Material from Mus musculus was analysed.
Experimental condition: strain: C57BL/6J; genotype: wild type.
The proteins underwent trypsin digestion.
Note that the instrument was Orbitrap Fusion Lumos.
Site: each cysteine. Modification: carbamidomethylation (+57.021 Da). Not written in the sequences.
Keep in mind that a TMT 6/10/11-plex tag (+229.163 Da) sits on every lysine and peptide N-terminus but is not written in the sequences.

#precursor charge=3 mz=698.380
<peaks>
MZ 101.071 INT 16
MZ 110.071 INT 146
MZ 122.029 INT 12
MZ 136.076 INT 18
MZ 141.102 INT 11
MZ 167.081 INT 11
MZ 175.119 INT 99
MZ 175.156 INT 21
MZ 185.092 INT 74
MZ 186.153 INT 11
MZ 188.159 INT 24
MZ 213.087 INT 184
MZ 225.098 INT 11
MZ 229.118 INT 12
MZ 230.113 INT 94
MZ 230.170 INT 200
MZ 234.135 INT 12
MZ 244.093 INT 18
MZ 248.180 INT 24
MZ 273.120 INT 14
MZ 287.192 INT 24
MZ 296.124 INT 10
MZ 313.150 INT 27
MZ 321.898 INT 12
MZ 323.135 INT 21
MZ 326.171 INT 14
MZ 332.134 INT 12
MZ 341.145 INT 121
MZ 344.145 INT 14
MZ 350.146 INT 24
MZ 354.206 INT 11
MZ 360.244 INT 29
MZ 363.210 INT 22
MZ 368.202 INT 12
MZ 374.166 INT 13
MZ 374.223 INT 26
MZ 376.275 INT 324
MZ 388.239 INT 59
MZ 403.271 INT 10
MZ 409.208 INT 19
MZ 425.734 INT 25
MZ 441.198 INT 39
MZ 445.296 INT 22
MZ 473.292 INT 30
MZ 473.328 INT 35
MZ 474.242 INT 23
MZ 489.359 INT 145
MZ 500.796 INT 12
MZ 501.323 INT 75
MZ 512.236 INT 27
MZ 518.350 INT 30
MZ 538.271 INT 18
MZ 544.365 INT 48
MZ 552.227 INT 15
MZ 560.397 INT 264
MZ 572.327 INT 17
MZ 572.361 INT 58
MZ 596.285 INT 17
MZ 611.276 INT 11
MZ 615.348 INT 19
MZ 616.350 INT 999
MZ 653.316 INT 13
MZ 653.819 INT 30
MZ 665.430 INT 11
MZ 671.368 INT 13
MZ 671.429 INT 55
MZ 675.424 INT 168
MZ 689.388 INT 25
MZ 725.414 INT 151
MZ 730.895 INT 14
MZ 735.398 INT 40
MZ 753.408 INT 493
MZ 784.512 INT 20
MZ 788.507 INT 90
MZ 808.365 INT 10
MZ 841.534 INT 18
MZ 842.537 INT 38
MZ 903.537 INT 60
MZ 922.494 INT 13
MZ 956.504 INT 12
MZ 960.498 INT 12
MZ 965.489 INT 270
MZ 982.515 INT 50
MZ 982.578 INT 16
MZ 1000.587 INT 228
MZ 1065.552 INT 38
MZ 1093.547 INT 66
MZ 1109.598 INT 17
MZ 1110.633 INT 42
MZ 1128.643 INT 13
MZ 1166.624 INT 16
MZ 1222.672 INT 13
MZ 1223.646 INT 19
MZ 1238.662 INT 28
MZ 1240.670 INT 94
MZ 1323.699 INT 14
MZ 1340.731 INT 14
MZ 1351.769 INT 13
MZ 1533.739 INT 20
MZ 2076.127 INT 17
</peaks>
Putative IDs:
1) GTLDHPDQPDLDAIK (99%)
Mods: only the fixed ones
Chemical formula: C86[13C]8H151N21[15N]2O30
Theoretical neutral mass: 2092.1206 Da
Cleavages seen: 14 of 14
Precursor neutral mass: 2092.118 Da
Stretches of unproven order: none
Peak identities:
101.071,immonium Q
110.071,immonium H
185.092,int PD-CO
213.087,int PD
229.118,int LD
230.170,intact tag
244.093,int DQ
287.192,b1
326.171,int PDL
341.145,int PDQ
344.145,int DLD
350.146,int DHP
360.244,a2
368.202,b5-H2O++
376.275,y1
388.239,b2
425.734,b6++
441.198,int PDLD
473.328,a3
474.242,b7-H2O++
489.359,y2
500.796,y7++
501.323,b3
512.236,int PDLDA
538.271,b8-H2O++
560.397,y3
616.350,b4
653.316,b10++
675.424,y4
725.414,a5
735.398,b5-H2O
753.408,b5
788.507,y5
903.537,y6
965.489,b7
982.578,y7-H2O
1000.587,y7
1065.552,a8
1093.547,b8
1110.633,y8-H2O
1128.643,y8
1323.699,y10-NH3
1340.731,y10
1533.739,b12